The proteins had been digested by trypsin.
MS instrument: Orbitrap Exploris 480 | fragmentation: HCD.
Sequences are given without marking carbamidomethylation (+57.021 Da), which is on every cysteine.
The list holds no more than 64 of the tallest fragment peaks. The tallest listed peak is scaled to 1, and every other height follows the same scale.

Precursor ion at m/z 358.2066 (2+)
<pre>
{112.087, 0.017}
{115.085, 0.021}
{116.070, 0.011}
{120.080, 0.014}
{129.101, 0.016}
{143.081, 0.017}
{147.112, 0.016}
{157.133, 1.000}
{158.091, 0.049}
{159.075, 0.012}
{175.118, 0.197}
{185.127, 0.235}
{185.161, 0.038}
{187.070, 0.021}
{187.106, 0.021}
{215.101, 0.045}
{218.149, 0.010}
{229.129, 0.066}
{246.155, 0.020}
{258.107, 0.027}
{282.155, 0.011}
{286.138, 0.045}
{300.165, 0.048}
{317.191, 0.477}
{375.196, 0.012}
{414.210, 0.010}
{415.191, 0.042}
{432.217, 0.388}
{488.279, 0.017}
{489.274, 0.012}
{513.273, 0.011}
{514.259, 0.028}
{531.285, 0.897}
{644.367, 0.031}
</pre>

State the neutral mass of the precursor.
Mass (neutral) 714.399 Da, computed as (m/z − 1.00728) × 2.

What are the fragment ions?
175.118 → y1
246.155 → y2
317.191 → y3
432.217 → y4
531.285 → y5
644.367 → y6
185.127 → b2
158.091 → y1-NH3
229.129 → y2-NH3
300.165 → y3-NH3
414.210 → y4-H2O
415.191 → y4-NH3
513.273 → y5-H2O
514.259 → y5-NH3
157.133 → a2
115.085 → internal-AA-CO
143.081 → internal-AA
159.075 → internal-DA-CO
187.070 → internal-DA
187.106 → internal-VD-CO
215.101 → internal-VD
258.107 → internal-DAA
286.138 → internal-VDA
112.087 → Imm-R-NH3

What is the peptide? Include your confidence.
AIVDAAR 99%

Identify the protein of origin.
Eukaryotic translation initiation factor 3 subunit A (EIF3A, Q14152), residues 470 to 476.

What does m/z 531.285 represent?
The ion observed at m/z 531.285 is y5. It represents the last 5 residues (VDAAR), charge 1+.